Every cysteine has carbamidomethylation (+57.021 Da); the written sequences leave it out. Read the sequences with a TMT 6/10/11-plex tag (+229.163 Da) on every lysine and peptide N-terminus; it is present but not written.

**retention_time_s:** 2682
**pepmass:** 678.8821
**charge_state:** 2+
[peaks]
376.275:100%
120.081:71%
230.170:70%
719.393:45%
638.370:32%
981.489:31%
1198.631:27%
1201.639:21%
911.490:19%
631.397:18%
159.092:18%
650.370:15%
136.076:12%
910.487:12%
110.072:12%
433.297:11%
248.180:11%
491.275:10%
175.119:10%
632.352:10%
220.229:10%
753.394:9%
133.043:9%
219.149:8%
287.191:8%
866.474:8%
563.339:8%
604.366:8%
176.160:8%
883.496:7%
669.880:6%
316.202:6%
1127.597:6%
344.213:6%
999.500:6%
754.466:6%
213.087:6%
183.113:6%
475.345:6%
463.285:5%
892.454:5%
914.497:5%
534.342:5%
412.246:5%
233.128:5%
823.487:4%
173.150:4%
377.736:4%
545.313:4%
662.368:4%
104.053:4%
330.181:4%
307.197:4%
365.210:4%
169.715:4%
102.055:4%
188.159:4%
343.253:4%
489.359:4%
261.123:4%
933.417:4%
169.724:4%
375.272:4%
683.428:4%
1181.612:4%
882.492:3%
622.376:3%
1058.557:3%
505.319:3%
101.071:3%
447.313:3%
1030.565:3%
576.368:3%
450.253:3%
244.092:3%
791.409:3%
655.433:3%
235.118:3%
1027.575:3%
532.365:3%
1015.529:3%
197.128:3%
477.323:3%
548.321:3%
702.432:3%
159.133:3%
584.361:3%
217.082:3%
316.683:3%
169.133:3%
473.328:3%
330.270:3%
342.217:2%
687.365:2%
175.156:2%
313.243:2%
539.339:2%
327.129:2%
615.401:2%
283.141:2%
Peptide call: GGFLDFDK [almost certain, 99%]
Modifications: only the fixed ones; Formula: C58[13C]8H99N11[15N]2O17; Theoretical neutral mass: 1355.7491 Da; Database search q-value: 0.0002; Organism: Oceanidesulfovibrio marinus; Neutral mass: 1355.750 Da
Annotation: 376.275 (y1), 120.081 (imm. F), 230.170 (whole tag), 719.393 (b5), 638.370 (y3), 981.489 (b7), 753.394 (y4), 287.191 (b1), 604.366 (b4), 669.880 (parent-H2O^2), 344.213 (b2), 463.285 (a3), 576.368 (a4)

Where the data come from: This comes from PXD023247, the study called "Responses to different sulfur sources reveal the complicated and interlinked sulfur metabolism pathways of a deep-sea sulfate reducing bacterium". organism=Oceanidesulfovibrio marinus. The proteins were cleaved with trypsin. Run on Q Exactive Plus, fragmented with HCD.